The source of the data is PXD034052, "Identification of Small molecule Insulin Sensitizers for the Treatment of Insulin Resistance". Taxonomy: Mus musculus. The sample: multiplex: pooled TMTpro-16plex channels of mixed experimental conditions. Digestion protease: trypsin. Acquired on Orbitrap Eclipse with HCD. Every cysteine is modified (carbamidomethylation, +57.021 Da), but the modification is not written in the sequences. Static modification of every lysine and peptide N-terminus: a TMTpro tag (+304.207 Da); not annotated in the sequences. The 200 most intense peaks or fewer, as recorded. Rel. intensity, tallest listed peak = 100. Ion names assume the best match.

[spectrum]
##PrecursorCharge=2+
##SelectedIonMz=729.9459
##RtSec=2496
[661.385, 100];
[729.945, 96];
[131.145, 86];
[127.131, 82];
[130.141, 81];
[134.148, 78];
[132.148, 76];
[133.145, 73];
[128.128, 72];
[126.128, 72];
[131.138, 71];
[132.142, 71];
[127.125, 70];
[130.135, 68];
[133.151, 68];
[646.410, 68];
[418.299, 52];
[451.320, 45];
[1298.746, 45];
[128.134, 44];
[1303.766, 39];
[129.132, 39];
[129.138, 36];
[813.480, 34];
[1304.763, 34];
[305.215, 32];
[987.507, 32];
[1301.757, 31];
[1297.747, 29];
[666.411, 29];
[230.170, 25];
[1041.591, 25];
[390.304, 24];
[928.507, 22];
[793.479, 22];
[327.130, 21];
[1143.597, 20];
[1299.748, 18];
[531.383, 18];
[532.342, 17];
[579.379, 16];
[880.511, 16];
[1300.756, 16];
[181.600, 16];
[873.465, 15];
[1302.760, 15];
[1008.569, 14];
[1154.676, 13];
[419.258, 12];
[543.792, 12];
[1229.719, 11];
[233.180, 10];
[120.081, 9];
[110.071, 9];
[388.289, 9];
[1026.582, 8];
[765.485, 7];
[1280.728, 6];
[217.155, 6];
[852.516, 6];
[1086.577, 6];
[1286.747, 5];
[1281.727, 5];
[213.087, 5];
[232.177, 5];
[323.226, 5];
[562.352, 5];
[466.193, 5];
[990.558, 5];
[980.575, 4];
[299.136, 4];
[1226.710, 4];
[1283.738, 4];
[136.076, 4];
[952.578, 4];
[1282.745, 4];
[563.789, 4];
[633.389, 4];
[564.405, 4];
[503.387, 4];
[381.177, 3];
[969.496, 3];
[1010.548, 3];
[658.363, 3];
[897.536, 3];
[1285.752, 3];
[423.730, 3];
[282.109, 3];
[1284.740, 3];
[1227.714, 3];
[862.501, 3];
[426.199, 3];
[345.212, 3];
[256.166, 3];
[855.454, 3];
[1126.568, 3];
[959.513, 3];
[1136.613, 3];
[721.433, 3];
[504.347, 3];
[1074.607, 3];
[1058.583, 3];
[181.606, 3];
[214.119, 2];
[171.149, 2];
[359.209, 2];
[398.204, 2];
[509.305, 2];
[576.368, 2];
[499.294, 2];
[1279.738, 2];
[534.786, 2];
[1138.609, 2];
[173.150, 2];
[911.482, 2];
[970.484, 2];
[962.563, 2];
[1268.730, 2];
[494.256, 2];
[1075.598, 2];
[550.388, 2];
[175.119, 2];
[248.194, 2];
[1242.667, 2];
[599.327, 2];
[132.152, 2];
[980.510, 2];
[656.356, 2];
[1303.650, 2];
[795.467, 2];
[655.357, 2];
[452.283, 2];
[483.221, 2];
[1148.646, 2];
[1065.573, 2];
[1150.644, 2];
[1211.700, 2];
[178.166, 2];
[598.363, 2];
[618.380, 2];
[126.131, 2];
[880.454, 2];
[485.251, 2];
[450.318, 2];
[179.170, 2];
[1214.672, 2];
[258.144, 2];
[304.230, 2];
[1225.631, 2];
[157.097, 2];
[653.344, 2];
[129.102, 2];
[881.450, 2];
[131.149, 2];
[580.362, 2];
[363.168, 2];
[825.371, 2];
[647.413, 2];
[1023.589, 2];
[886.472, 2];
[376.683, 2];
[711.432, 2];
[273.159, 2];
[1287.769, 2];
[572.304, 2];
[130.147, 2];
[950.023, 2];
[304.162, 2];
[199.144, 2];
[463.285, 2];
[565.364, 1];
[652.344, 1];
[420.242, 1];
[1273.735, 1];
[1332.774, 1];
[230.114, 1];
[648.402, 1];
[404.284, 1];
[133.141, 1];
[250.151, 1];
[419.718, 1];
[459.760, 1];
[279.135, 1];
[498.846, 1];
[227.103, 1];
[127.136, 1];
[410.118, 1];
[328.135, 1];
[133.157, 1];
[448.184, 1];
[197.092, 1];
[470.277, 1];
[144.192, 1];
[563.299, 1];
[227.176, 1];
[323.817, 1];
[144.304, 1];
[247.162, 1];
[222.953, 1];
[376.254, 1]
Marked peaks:
| m/z | ion |
|---|---|
| 451.320 | y1 +K |
| 579.379 | y2 +Q |
| 666.411 | y3 +S |
| 813.480 | y4 +F |
| 928.507 | y5 +D |
| 1041.591 | y6 +L |
| 418.299 | b1 +L |
| 531.383 | b2 +L |
| 646.410 | b3 +D |
| 793.479 | b4 +F |
| 880.511 | b5 +S |
| 1008.569 | b6 +Q |
| 562.352 | y2-NH3 |
| 648.402 | y3-H2O |
| 795.467 | y4-H2O |
| 911.482 | y5-NH3 |
| 1023.589 | y6-H2O |
| 862.501 | b5-H2O |
| 990.558 | b6-H2O |
| 390.304 | a1 |
| 503.387 | a2 |
| 765.485 | a4 |
| 852.516 | a5 |
| 980.575 | a6 |
| 721.433 | parent-NH3++ |
| 729.945 | parent++ |
| 363.168 | internal FSQ |
| 120.081 | imm. F |
| 305.215 | tag ion |
| 126.128 | reporter |
| 126.131 | reporter |
| 127.125 | reporter |
| 127.131 | reporter |
| 127.136 | reporter |
| 128.128 | reporter |
| 128.134 | reporter |
| 129.132 | reporter |
| 129.138 | reporter |
| 130.135 | reporter |
| 130.141 | reporter |
| 130.147 | reporter |
| 131.138 | reporter |
| 131.145 | reporter |
| 131.149 | reporter |
| 132.142 | reporter |
| 132.148 | reporter |
| 132.152 | reporter |
| 133.141 | reporter |
| 133.145 | reporter |
| 133.151 | reporter |
| 133.157 | reporter |
| 134.148 | reporter |
| 647.413 | b3 M+1 |
Putative peptide: LLDFSQK [0.99]
Modified residues: only the fixed ones; Elemental formula: C55[13C]14H113N11[15N]4O18; Precursor mass error: +2.3 ppm; Share of listed intensity explained: 66%; Bonds covered: 6 of 6; Protein: Exportin-1 (Xpo1, Q6P5F9); Position in protein: 16-22; Organism: Mus musculus; Observed mass: 1457.877 Da; Cleavage: one end was not made by the enzyme